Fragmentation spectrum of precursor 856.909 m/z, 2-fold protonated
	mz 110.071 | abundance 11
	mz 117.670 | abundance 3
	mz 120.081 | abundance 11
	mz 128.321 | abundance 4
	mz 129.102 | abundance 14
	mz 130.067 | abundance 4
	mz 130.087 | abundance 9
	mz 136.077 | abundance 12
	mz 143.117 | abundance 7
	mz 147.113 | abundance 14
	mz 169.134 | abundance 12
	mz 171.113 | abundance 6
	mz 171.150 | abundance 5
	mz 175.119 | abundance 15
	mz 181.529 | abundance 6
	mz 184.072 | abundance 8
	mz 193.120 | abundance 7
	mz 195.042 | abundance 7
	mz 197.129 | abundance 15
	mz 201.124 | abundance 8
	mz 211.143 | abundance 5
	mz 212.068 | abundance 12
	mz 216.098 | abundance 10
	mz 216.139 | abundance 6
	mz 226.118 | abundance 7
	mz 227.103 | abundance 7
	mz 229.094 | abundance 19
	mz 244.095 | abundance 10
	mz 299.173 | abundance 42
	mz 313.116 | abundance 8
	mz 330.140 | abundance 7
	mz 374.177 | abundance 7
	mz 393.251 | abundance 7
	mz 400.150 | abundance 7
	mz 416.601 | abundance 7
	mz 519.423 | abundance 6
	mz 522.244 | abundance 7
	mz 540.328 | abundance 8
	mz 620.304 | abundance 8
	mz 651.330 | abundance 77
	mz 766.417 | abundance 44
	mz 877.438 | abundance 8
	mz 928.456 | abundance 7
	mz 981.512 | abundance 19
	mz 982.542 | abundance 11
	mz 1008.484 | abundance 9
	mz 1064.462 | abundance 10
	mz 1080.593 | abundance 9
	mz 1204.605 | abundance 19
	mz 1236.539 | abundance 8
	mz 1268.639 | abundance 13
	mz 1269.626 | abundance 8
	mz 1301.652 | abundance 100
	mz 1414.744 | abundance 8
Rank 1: NNTDSTVSQPEFFVK (firm)
Elemental formula: C75H113N19O27
Share of listed intensity explained: 28%
Bonds covered: 9 of 14
Protein match: Transcription factor (stwl, Q24156)
Organism: Drosophila melanogaster
Order taken from the database: S5-T6, S8-Q9, P10-E11, F13-V14
Labelled peaks: [(147.113, "y(1)"), (393.251, "y(3)"), (540.328, "y(4)"), (766.417, "y(6)"), (981.512, "y(8)"), (1080.593, "y(9)"), (1268.639, "y(11)"), (229.094, "b(2)"), (330.140, "b(3)"), (129.102, "y(1)-H2O"), (130.087, "y(1)-NH3"), (877.438, "y(7)-NH3"), (212.068, "b(2)-NH3"), (313.116, "b(3)-NH3"), (120.081, "F immonium")]

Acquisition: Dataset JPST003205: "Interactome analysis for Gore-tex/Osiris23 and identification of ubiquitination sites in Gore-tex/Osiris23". Source organism: Drosophila melanogaster. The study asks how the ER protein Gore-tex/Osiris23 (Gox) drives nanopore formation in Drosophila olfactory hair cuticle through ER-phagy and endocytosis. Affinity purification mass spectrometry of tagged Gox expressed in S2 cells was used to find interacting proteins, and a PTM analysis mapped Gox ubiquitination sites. Recorded for this sample: strain: Schneider 2 (S2) cells; material: cultured cells; medium: Sf-900II serum-free medium. Proteins were cut into peptides with trypsin.